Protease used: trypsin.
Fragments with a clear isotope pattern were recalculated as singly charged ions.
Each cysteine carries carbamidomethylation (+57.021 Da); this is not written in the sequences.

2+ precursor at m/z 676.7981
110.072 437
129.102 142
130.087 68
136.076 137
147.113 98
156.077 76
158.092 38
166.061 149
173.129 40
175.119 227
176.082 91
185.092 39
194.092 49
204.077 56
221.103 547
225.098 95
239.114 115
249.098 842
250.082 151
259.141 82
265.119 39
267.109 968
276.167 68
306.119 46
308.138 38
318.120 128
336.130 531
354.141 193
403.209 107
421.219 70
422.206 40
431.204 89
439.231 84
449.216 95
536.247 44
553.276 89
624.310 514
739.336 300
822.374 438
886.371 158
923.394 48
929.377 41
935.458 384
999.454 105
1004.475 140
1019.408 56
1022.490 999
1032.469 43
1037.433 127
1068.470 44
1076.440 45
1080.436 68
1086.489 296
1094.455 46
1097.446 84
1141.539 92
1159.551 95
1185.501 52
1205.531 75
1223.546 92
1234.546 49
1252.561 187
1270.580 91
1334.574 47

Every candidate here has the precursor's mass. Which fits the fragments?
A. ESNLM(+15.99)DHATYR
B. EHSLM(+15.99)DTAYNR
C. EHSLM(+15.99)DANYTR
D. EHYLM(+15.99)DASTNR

C, that is, EHSLM(+15.99)DANYTR. b and y ions that find a matching peak: 4 for A, 9 for B, 12 for C and 4 for D.

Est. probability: 99%
Peaks accounted for:
- H immonium, 110.072
- Y immonium, 136.076
- y1-NH3, 158.092
- y1, 175.119
- internal HS, 225.098
- a2, 239.114
- b2-H2O, 249.098
- y2-NH3, 259.141
- internal YT, 265.119
- b2, 267.109
- y2, 276.167
- b3-H2O, 336.130
- b3, 354.141
- y3-H2O, 421.219
- y3-NH3, 422.206
- y3, 439.231
- b4-H2O, 449.216
- y4-NH3, 536.247
- y4, 553.276
- y5, 624.310
- y6, 739.336
- y7-CH4SO, 822.374
- y7, 886.371
- y8-CH4SO, 935.458
- y8, 999.454
- y9-CH4SO, 1022.490
- y9-H2O, 1068.470
- y9, 1086.489
- y10-CH4SO, 1159.551
- y10-H2O, 1205.531
- y10, 1223.546